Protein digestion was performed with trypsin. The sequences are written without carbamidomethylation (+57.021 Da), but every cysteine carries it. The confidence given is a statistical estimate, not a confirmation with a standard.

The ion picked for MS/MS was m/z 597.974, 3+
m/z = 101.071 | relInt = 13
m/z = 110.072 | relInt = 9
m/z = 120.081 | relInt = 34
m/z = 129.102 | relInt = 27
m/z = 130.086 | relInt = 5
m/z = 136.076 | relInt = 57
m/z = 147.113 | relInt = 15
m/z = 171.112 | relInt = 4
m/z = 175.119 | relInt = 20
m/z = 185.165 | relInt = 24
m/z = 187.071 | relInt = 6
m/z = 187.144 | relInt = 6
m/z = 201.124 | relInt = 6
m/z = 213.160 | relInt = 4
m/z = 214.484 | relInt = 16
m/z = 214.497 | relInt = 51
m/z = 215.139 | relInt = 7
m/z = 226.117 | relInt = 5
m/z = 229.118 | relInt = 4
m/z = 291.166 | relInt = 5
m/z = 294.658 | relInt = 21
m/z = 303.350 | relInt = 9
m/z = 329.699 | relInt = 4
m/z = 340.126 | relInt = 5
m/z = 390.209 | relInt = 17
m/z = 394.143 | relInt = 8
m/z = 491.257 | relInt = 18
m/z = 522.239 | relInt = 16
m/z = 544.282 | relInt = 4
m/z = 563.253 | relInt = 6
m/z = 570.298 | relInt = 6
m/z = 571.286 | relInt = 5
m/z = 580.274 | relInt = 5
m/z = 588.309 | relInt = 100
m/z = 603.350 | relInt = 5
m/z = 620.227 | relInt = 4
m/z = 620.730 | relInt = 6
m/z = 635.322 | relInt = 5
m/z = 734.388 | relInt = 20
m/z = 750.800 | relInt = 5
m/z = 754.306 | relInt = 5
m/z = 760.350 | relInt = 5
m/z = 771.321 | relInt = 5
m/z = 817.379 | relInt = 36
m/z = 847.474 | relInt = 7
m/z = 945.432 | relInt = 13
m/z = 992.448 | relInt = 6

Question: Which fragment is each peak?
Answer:
588.309 y6
817.379 y9
120.081 F immonium
185.165 a2
294.658 y6 2+
734.388 b6
175.119 y1
491.257 y5
390.209 y4
522.239 internal-KDFM
101.071 Q immonium
945.432 y10
394.143 internal-DFM
847.474 b7
570.298 y6-H2O
760.350 y8
603.350 b5
571.286 y6-NH3
213.160 b2

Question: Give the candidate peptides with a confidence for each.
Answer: VIKDFMIQGGDPTGTGR 0.99

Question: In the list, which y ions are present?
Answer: y1, y4, y5, y6, y8, y9 and y10.